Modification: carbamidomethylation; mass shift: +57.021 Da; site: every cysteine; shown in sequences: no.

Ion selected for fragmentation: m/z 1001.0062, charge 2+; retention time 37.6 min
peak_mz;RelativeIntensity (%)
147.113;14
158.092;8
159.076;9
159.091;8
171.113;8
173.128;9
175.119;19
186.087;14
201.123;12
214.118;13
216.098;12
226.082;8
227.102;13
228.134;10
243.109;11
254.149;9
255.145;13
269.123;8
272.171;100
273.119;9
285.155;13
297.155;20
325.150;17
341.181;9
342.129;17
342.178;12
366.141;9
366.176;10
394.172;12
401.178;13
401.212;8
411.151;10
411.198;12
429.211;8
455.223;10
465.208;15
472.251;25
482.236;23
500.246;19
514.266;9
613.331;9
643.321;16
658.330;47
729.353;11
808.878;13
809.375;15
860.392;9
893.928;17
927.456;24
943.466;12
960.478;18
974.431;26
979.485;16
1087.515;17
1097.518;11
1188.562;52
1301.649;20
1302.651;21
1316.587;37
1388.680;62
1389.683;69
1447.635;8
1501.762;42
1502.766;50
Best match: ASQGGVISITINSDWAEPR
Assignment confidence: high
Mods: none
Calculated mass: 1999.9963 Da
Backbone bonds with an ion: 14 of 18
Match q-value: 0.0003
Interpreted peaks: y1-NH3 at 158.09; b2 at 159.08; immonium W at 159.09; internal-IS-CO at 173.13; y1 at 175.12; internal-QG at 186.09; internal-IS at 201.12; internal-GGV at 214.12; internal-SQ at 216.10; internal-EP at 227.10; internal-IN at 228.13; internal-QGG at 243.11; y2-NH3 at 255.15; b3-H2O at 269.12; y2 at 272.17; internal-SQG at 273.12; internal-QGGV at 342.18; b5 at 401.18; y3 at 401.21; y4-NH3 at 455.22; y4 at 472.25; b6-H2O at 482.24; b6 at 500.25; b7 at 613.33; y5 at 658.33; y7 at 860.39; y8 at 974.43; y9 at 1087.52; y10 at 1188.56; y11 at 1301.65; y11 13C at 1302.65; y12 at 1388.68; y12 13C at 1389.68; y13 at 1501.76; y13 13C at 1502.77

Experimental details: The proteins underwent trypsin digestion. Spectra were acquired by HCD fragmentation; the instrument was Q Exactive.